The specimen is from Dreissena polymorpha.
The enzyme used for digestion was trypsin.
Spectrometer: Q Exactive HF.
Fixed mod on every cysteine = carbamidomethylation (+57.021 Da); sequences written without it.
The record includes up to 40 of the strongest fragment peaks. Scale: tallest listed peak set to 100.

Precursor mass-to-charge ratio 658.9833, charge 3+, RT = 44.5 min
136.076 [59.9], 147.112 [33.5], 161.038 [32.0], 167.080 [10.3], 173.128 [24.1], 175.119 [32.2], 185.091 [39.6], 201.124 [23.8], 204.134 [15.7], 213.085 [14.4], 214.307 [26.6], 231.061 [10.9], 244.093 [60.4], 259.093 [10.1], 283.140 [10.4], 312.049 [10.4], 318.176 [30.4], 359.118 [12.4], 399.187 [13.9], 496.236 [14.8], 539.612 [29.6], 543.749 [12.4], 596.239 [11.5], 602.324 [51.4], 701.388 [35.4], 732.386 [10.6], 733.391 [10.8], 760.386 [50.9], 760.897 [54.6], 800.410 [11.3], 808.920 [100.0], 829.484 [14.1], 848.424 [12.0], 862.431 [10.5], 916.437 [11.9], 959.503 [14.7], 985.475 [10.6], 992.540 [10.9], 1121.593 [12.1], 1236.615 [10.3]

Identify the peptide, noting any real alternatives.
{"GADDPPSVDEYKVGNINGK": 0.99}

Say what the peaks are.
[(808.920, "y15++"), (244.093, "b3"), (136.076, "Y immonium"), (602.324, "y6"), (760.386, "y14++"), (185.091, "internal PS"), (701.388, "y7"), (147.112, "y1"), (318.176, "y3"), (204.134, "y2"), (496.236, "internal PPSVD"), (213.085, "internal DP"), (829.484, "y8"), (399.187, "internal PSVD"), (359.118, "b4"), (1121.593, "y10"), (800.410, "y15-NH3++"), (231.061, "internal DD"), (992.540, "y9"), (1236.615, "y11"), (167.080, "internal PS-H2O")]

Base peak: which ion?
m/z: 808.920 | Ion: y15++ | Description: the last 15 residues (PPSVDEYKVGNINGK), charge 2+

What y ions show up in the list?
y1, y2, y3, y6, y7, y8, y9, y10, y11, y14 and y15.